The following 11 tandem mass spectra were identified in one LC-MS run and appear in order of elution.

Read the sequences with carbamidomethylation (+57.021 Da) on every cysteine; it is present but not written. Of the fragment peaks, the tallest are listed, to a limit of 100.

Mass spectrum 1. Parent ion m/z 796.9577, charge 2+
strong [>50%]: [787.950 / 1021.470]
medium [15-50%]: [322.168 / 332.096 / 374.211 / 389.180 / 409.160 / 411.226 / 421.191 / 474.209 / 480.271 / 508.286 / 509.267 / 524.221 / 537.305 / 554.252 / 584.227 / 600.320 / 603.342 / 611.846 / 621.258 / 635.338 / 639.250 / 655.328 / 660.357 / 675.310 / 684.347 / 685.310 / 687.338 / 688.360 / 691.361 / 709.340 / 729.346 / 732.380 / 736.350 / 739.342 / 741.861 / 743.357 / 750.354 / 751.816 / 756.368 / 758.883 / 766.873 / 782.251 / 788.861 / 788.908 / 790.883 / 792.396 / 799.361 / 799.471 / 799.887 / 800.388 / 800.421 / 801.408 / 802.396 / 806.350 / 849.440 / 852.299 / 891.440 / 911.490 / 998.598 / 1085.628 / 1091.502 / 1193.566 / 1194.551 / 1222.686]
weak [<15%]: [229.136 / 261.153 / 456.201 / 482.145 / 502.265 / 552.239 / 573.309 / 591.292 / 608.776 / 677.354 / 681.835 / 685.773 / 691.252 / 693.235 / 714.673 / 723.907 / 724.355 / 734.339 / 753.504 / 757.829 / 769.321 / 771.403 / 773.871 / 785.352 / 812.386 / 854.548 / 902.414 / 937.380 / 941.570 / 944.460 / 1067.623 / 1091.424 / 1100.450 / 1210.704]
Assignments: 854.548 = y8, 941.570 = y9, 998.598 = y10, 1085.628 = y11, 1222.686 = y12, 611.846 = y12++, 508.286 = b4, 1067.623 = y11-H2O, 787.950 = p-H2O++
Call: EKLHSGSTGPVVIIR (90%)
Modified residues: none
Calculated monoisotopic mass: 1591.9046 Da
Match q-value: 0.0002
Stretches of unproven order: E1-L3, T8-R15

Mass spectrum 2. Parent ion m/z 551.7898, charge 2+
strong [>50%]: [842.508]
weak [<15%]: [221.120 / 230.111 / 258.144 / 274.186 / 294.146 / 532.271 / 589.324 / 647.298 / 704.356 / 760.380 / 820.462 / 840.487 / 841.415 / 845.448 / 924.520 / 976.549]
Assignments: 274.186 = y2, 532.271 = y4, 647.298 = y5, 760.380 = y6, 230.111 = b3
Call: TGAIIDEEVR (90%)
Modified residues: none
Calculated monoisotopic mass: 1101.5666 Da
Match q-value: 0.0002
Stretches of unproven order: T1-A3, V9-R10

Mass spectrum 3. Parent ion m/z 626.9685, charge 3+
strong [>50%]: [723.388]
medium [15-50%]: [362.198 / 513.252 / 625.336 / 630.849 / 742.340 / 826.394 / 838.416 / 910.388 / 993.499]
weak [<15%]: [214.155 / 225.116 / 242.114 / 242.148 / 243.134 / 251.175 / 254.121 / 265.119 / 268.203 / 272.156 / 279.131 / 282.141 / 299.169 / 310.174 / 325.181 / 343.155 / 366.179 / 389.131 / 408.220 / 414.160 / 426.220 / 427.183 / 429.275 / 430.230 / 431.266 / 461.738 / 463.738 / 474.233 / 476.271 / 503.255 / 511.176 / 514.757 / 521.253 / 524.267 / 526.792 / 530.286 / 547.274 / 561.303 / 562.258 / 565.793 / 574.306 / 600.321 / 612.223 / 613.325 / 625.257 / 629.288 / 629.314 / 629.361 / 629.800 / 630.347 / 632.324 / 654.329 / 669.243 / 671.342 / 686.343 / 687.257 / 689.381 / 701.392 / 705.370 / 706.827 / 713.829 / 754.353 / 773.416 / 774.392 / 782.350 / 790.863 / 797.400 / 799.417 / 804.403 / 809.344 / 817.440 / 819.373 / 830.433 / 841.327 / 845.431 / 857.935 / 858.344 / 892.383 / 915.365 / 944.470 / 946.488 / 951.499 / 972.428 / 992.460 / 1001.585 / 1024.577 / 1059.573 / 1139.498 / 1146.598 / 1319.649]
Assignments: 426.220 = y3, 513.252 = y4, 723.388 = y6, 362.198 = y6++, 838.416 = y7, 951.499 = y8, 713.829 = y13++, 742.340 = y14++, 790.863 = y15++, 819.373 = y16++, 242.148 = b2, 299.169 = b3, 782.350 = y15-NH3++, 282.141 = b3-NH3, 809.344 = b9-H2O, 910.388 = b10-H2O, 214.155 = a2, 242.114 = internal-PGS, 389.131 = internal-GDDT, 414.160 = internal-PGSGD
Call: QLGPGSGDDTLDPLSHNR (99%)
Modified residues: none
Calculated monoisotopic mass: 1877.8868 Da
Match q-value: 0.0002
Stretches of unproven order: Q1-L2, S6-T10, P13-L14, H16-R18

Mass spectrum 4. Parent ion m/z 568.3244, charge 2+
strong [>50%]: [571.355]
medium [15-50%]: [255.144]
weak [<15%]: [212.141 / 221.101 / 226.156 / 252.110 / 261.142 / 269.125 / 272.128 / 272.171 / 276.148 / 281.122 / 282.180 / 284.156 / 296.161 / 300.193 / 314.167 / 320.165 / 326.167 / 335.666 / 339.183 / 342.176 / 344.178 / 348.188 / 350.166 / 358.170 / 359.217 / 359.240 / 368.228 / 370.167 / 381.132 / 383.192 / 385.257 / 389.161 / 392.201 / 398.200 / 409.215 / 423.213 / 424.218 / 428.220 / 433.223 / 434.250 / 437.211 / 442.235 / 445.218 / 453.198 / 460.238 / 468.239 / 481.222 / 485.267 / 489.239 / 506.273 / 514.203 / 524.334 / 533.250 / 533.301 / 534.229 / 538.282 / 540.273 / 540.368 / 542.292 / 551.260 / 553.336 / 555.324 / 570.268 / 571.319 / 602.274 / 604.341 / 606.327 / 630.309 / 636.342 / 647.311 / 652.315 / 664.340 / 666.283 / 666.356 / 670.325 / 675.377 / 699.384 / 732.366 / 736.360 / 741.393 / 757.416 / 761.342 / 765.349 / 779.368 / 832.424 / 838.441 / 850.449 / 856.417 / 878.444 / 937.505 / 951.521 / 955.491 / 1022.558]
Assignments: 359.240 = y3, 533.301 = y5, 604.341 = y6, 675.377 = y7, 838.441 = y8, 951.521 = y9, 1022.558 = y10
Call: IALYAASSAIR (90%)
Modified residues: none
Calculated monoisotopic mass: 1134.6397 Da
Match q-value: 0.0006
Stretches of unproven order: A9-R11

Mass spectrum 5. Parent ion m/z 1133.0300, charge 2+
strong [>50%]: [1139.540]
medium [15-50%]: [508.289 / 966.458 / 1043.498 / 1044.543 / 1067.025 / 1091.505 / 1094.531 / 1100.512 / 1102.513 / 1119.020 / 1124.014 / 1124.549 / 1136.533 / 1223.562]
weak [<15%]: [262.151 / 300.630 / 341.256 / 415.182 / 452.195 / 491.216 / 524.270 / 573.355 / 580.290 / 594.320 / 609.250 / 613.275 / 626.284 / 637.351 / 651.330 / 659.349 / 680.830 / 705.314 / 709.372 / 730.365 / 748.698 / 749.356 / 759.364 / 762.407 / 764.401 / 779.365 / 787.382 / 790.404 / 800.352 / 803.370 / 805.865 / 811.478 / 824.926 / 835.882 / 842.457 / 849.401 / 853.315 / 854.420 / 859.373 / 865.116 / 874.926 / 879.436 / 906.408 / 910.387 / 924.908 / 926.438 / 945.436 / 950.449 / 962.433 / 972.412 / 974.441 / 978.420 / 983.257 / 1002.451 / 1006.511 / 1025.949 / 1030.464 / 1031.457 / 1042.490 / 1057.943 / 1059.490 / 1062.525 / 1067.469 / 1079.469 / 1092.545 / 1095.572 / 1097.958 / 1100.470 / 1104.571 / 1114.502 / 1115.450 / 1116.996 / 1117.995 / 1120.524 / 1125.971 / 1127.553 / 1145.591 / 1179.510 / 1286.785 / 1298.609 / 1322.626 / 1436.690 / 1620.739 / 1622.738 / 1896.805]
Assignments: 262.151 = y2, 508.289 = y4, 764.401 = y6, 879.436 = y7, 966.458 = y8, 1094.531 = y9, 1223.562 = y10, 1322.626 = y11, 1436.690 = y12, 1622.738 = y14, 1896.805 = y16, 1042.490 = b10, 803.370 = y14-NH3++, 1067.469 = y19-H2O++, 626.284 = b6-NH3, 1124.014 = p-H2O++
Call: IAAICNDANVEQSDQQFVSR (99%)
Modified residues: only the fixed ones
Calculated monoisotopic mass: 2264.0492 Da
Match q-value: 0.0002
Stretches of unproven order: I1-I4, C5-N6, D7-A8, F17-V18, S19-R20

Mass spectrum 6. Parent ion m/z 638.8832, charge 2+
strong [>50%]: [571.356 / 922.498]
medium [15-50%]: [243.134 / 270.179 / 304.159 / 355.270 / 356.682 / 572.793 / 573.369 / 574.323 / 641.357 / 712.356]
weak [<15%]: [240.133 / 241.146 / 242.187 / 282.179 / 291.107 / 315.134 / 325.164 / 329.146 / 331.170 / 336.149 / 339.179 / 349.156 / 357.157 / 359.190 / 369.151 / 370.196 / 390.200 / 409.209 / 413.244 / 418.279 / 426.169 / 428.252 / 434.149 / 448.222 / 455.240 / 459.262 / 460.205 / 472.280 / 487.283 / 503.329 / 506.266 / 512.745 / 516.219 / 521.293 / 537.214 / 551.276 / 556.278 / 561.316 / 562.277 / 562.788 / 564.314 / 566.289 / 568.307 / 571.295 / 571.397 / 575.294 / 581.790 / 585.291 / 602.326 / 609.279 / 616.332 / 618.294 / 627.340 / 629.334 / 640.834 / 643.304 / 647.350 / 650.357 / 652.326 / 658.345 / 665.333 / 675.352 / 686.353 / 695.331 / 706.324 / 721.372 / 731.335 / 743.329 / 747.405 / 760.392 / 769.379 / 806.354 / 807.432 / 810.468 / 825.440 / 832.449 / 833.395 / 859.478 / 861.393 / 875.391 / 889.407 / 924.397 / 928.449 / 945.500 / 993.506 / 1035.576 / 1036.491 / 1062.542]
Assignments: 304.159 = y2, 712.356 = y6, 356.682 = y6++, 825.440 = y7, 922.498 = y8, 1035.576 = y9, 242.187 = b2, 355.270 = b3, 695.331 = y6-NH3, 807.432 = y7-H2O
Call: IKIPLPPVDER (99%)
Modified residues: none
Calculated monoisotopic mass: 1275.7551 Da
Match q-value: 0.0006
Stretches of unproven order: I1-K2, P6-D9, E10-R11

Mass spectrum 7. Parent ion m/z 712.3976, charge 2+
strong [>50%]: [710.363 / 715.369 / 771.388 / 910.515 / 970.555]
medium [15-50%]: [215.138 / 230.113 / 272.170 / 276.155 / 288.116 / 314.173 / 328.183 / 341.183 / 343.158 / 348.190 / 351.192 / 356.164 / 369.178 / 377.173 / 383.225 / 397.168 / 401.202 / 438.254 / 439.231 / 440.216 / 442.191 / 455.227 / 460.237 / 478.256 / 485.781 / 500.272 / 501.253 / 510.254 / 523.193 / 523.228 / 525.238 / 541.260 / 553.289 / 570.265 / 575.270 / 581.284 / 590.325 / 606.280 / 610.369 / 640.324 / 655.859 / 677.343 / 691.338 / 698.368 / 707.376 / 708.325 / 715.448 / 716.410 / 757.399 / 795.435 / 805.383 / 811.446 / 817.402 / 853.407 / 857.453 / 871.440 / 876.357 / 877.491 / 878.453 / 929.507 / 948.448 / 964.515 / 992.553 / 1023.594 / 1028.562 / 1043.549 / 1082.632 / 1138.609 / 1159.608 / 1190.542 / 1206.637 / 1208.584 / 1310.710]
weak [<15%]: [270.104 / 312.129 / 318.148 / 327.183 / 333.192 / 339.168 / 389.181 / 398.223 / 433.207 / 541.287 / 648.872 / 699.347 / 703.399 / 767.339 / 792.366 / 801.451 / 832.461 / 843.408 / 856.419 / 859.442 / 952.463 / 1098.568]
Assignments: 333.192 = y2, 698.368 = y5, 811.446 = y6, 910.515 = y7, 1023.594 = y8, 1138.609 = y9, 1310.710 = y11, 655.859 = y11++, 215.138 = b2, 401.202 = b4, 992.553 = b9, 703.399 = p-H2O++
Call: ITADIVLHEVWK (99%)
Modified residues: none
Calculated monoisotopic mass: 1422.7871 Da
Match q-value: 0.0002
Stretches of unproven order: H8-E9, W11-K12

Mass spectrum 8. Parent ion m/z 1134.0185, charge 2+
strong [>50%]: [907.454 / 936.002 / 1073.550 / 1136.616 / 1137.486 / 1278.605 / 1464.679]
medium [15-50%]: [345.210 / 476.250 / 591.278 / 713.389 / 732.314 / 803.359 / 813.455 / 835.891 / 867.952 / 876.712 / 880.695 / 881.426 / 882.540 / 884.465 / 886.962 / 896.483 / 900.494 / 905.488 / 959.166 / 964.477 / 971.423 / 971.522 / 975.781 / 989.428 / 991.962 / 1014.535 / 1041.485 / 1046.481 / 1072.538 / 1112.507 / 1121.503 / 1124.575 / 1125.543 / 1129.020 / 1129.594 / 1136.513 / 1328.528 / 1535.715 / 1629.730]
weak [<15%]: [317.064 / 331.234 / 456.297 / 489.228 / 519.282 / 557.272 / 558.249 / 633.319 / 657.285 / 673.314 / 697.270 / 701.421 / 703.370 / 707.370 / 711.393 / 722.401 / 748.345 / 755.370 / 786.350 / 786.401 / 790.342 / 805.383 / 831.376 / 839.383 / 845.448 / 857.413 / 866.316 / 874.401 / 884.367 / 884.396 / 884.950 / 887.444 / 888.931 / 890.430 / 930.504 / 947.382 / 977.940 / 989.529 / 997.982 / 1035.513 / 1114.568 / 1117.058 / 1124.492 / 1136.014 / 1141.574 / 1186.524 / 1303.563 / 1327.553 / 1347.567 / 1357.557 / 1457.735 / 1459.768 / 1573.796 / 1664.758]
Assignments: 345.210 = y3, 476.250 = y4, 964.477 = y8, 1035.513 = y9, 1278.605 = y12, 1464.679 = y13, 1535.715 = y14, 1664.758 = y15, 732.314 = b7, 803.359 = b8, 989.428 = b9, 1303.563 = b13, 971.423 = b9-H2O
Call: ADVGPYEAWGGEAPEVYMTPK (90%)
Modified residues: none
Calculated monoisotopic mass: 2266.0252 Da
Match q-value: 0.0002
Stretches of unproven order: A1-Y6, G10-E12, P14-Y17, T19-K21

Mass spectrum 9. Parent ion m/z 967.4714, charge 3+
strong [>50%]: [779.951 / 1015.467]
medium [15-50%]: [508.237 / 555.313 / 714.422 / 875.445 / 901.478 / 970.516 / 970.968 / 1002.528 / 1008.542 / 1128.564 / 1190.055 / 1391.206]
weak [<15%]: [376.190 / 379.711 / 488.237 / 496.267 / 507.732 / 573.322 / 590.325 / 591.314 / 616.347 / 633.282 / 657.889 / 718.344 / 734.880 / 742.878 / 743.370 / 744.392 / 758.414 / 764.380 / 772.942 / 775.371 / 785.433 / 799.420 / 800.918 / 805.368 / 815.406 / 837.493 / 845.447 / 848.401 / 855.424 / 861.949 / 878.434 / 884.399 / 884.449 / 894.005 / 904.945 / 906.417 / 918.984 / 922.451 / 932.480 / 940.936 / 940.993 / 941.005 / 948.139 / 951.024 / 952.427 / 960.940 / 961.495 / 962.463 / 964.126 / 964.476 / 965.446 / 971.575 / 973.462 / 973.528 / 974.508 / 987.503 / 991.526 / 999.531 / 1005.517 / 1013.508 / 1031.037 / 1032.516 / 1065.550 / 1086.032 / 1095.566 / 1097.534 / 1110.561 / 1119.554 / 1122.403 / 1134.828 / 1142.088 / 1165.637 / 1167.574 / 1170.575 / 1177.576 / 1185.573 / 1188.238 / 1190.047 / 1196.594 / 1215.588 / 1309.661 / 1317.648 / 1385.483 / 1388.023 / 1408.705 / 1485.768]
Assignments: 616.347 = y5, 901.478 = y8, 1002.528 = y9, 800.918 = y15++, 488.237 = b5, 764.380 = b7, 878.434 = b8, 884.449 = y8-NH3, 1485.768 = y14-H2O, 633.282 = b6-H2O
Call: SSALEYINQM(ox)FPTEASLTGVEPLMQK (90%)
Modified residues: oxidation on M10
Calculated monoisotopic mass: 2899.3983 Da
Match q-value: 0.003
Stretches of unproven order: S1-E5, Y6-I7, Q9-F11, P12-L17, G19-E21, P22-K26

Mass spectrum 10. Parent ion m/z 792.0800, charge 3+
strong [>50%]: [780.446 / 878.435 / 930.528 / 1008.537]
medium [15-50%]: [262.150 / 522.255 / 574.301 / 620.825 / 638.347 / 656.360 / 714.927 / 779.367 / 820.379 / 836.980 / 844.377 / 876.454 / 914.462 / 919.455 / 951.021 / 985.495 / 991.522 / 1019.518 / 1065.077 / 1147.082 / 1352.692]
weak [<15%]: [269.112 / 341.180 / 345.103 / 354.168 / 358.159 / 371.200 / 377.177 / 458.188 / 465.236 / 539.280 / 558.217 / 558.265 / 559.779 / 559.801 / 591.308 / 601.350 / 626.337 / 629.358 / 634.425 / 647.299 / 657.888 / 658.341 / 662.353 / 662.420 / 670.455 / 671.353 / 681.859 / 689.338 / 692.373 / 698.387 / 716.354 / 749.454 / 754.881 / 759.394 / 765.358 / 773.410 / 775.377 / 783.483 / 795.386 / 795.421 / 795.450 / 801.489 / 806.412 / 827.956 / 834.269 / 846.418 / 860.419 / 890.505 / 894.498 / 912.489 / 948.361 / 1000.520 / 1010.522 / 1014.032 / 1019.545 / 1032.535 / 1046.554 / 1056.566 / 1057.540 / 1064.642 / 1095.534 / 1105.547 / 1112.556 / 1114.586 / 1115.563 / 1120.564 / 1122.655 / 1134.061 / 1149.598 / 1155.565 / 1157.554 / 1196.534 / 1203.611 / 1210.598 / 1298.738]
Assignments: 698.387 = y5, 914.462 = y7, 985.495 = y8, 692.373 = b6, 890.505 = b8, 1019.545 = b9, 1114.586 = b19++, 341.180 = y5-NH3++, 1095.534 = y9-H2O, 1032.535 = b18-NH3++, 1105.547 = b19-H2O++
Call: VNLHDLVVEELQASEYLQFK (90%)
Modified residues: none
Calculated monoisotopic mass: 2373.2216 Da
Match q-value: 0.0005
Stretches of unproven order: V1-L6, E10-Q12, S14-E15, Y16-F19

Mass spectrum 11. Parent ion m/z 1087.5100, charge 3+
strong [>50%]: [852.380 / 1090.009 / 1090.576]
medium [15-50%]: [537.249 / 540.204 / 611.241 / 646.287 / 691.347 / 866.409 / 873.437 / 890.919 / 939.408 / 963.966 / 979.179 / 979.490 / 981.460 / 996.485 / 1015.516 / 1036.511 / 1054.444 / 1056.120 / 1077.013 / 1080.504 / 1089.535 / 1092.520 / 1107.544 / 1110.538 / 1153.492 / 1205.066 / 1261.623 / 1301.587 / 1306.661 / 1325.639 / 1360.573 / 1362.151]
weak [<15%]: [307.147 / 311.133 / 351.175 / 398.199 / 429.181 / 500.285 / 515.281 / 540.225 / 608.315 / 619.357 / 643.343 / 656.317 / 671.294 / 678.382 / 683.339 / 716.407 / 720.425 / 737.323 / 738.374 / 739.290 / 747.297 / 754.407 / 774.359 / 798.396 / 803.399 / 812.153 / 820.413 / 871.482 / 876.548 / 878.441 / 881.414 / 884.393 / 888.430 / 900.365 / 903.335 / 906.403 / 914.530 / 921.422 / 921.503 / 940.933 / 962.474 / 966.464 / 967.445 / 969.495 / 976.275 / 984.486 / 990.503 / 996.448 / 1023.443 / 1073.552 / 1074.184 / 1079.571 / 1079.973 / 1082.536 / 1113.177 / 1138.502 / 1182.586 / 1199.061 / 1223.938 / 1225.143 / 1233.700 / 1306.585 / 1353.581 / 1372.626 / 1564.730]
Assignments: 537.249 = y5, 866.409 = y8, 979.490 = y9, 1036.511 = y10, 1107.544 = y11, 1306.661 = y13, 1205.066 = y23++, 1261.623 = y24++, 1325.639 = y25++, 311.133 = b3, 540.204 = b5, 611.241 = b6, 739.290 = b7, 852.380 = b8, 939.408 = b9, 962.474 = y9-NH3, 1089.535 = y11-H2O, 1023.443 = b10-NH3, 1153.492 = b11-H2O
Call: (pyro)-QQANDAQLSTMVAEQVEQAQAGLESLSSSEK (90%)
Modified residues: cyclisation to pyroglutamate on the N-terminus
Calculated monoisotopic mass: 3259.5150 Da
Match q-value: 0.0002
Stretches of unproven order: Q1-A3, N4-D5, T10-Q18, A19-Q20, E24-L26, S27-K31

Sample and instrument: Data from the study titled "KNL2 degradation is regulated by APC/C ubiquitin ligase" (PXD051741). Origin (species): Arabidopsis thaliana. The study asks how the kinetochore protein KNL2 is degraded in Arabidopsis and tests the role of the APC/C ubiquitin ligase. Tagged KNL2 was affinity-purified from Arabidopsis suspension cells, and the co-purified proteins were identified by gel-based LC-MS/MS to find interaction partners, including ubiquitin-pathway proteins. Recorded for this sample: extract: IgG bead affinity purification, in-gel tryptic digest. Protease for the digest: trypsin. Instrument: maXis.